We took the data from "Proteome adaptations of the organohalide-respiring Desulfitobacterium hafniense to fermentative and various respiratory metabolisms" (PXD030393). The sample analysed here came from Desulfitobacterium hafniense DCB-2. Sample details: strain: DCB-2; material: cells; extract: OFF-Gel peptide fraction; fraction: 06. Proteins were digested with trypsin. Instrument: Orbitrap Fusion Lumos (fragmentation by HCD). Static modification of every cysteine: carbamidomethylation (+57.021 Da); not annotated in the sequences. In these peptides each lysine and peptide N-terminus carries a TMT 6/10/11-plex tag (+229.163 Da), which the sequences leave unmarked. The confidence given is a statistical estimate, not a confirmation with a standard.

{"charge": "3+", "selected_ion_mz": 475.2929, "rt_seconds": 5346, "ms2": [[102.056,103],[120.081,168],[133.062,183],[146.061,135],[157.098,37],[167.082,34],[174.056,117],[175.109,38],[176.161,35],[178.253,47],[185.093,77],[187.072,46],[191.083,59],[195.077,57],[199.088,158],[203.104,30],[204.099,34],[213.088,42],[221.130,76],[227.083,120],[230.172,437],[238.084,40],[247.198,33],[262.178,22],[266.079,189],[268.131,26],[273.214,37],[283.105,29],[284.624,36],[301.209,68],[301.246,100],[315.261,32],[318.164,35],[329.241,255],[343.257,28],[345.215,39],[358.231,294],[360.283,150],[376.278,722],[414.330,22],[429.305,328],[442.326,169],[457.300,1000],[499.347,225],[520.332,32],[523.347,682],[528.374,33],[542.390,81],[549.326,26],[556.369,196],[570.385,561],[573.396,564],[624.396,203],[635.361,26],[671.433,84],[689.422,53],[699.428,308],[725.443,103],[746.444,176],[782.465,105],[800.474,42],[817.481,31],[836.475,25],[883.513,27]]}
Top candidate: AGVLETTFK - 99%
Modified residues: only the fixed ones; Theoretical neutral mass: 1422.8488 Da; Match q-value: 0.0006
Identified fragments: 102.056: imm. E; 120.081: imm. F; 157.098: internal GV; 175.109: internal TT-CO; 185.093: internal TT-H2O; 203.104: internal TT; 230.172: tag ion; 262.178: y2++; 273.214: a1; 301.209: b1; 358.231: b2; 376.278: y1; 429.305: a3; 457.300: b3; 523.347: y2; 542.390: a4; 570.385: b4; 624.396: y3; 671.433: a5; 699.428: b5; 725.443: y4; 782.465: b6-H2O; 800.474: b6; 836.475: y5-H2O; 883.513: b7-H2O